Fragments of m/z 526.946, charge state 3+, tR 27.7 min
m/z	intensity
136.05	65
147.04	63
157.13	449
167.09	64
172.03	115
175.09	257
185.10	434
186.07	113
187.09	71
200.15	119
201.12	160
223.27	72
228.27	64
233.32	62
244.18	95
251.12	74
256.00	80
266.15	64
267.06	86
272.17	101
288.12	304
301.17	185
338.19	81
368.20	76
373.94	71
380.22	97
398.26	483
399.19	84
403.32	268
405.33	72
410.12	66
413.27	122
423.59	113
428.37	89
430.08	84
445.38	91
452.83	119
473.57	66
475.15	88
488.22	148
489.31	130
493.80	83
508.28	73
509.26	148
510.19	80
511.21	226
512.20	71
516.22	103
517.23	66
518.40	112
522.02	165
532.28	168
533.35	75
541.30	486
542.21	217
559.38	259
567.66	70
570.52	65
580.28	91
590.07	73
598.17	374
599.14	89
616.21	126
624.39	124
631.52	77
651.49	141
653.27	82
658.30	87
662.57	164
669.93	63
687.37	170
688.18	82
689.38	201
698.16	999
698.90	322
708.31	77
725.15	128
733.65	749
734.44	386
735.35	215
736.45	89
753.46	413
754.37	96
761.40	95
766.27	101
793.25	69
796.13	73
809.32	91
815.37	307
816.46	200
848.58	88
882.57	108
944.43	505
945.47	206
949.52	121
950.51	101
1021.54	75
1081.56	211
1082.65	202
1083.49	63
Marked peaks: y1 +R 175.09, y4 +ALE 488.22, y5 +Q 616.21, y6 +A 687.37, y7 +Q 815.37, y8 +E 944.43, y9 +H 1081.56, y9^2 541.30, y10^2 +L 598.17, y11^2 +E 662.57, y12^2 +A 698.16, y13^2 +A 733.65, b2 +LA 185.10, b3 +A 256.00, b2-H2O 167.09, a2 or y1-H2O 157.13, y6 iso1 688.18, y7 iso1 816.46
Best match: LAAELHEQAQALER (0.99)
PTMs: none
Molecular formula: C67H111N21O23
Calculated monoisotopic mass: 1577.8162 Da
Explained intensity: 36%
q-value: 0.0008
Protein match: Myosin-7B (MYH7B, A7E2Y1)
Position in protein: 1712-1725
Species: Homo sapiens
Observed mass: 1577.816 Da
Residues whose order the peaks leave open: A11-E13

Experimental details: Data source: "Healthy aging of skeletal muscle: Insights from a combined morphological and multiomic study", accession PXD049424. In terms of species, the sample is from Homo sapiens. Label-free proteomic profiling of healthy human skeletal muscle biopsies from two groups, to describe molecular differences in muscle under physiological conditions. The proteomes of the two groups were compared as part of a combined morphological, transcriptomic and proteomic study. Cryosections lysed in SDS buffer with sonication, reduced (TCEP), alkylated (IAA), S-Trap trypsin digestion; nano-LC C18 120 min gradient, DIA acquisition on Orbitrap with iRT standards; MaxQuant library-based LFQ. Conditions of this sample: material: skeletal muscle biopsy; clinical group: healthy (no neuromuscular disorder); extract: whole tissue protein lysate, tryptic digest. Proteins were proteolysed with trypsin. How were the spectra acquired? On Orbitrap Fusion Lumos, using HCD. The fragment scans are low resolution (about ±0.5 m/z).